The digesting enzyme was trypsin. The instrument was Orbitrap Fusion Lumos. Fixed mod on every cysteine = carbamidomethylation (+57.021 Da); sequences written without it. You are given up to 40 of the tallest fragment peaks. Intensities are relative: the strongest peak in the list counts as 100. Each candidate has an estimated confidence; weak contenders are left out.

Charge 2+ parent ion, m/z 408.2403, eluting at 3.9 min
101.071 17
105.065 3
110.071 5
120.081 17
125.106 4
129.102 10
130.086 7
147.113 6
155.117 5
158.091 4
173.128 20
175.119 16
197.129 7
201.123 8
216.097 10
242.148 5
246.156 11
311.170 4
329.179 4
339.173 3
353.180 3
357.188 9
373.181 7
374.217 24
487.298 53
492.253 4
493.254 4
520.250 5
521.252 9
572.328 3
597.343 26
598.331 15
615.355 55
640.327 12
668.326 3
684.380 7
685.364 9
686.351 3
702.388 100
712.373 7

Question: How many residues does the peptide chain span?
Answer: Number of residues: 7.

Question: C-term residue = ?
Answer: Arginine (R)

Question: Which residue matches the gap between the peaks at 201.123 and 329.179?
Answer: Gap of 128.056 observed, consistent with residue mass 128.059 for glutamine (Q).

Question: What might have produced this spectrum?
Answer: LSQLQAR (0.99)

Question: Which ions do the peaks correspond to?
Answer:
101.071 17 imm(Q)
105.065 3 ?
110.071 5 ?
120.081 17 ?
125.106 4 ?
129.102 10 ?
130.086 7 ?
147.113 6 ?
155.117 5 ?
158.091 4 y(1)-NH3+
173.128 20 a(2)+
175.119 16 y(1)+
197.129 7 ?
201.123 8 b(2)+
216.097 10 int. SQ
242.148 5 int. QL
246.156 11 y(2)+
311.170 4 b(3)-H2O+
329.179 4 b(3)+
339.173 3 ?
353.180 3 ?
357.188 9 y(3)-NH3+
373.181 7 ?
374.217 24 y(3)+
487.298 53 y(4)+
492.253 4 ?
493.254 4 ?
520.250 5 ?
521.252 9 ?
572.328 3 ?
597.343 26 ?
598.331 15 y(5)-NH3+
615.355 55 y(5)+
640.327 12 ?
668.326 3 ?
684.380 7 y(6)-H2O+
685.364 9 y(6)-NH3+
686.351 3 ?
702.388 100 y(6)+
712.373 7 ?

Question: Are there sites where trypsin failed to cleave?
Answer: None present.